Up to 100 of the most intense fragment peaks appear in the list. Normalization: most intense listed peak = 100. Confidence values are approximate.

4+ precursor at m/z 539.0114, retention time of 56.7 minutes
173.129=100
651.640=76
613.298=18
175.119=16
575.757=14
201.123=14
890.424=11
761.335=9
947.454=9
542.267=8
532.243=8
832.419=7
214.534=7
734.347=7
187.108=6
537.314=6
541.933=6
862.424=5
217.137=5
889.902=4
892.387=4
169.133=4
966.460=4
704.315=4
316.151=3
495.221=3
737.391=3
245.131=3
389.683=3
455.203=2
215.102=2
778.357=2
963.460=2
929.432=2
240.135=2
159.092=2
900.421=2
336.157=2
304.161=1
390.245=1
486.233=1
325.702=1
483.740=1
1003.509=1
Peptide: SIDVDRGFLSGPMGSGMRDR (confidence 99%)
Calculated mass: 2152.0154 Da
Mass error: +0.5 ppm
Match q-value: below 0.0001
Taxon: Mus musculus
Measured neutral mass: 2152.016 Da
Marked peaks: a2 at 173.129, y18^3+ at 651.640, y17^3+ at 613.298, y1 at 175.119, y11^2+ at 575.757, b2 at 201.123, b8 at 890.424, y7-NH3 at 761.335, y15^3+ isotope at 542.267, y10^2+ at 532.243, y14^2+ at 734.347, internal DV-CO at 187.108, y15^3+ at 541.933, y8-NH3 at 892.387, y6-NH3 at 704.315, b3 at 316.151, y9-NH3^2+ at 495.221, y7^2+ at 389.683, y8^2+ at 455.203, internal DV at 215.102, y7 at 778.357, y9^3+ at 336.157, internal DVDR at 486.233, b9 at 1003.509

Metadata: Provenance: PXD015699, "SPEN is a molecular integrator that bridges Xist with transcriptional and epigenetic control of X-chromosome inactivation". The origin of the sample is Mus musculus. Sample conditions: material: nuclear extract; extract: GFP-trap immunoprecipitate. Protease used: trypsin. Peptides were fragmented with HCD and the spectra were recorded on Q Exactive HF-X.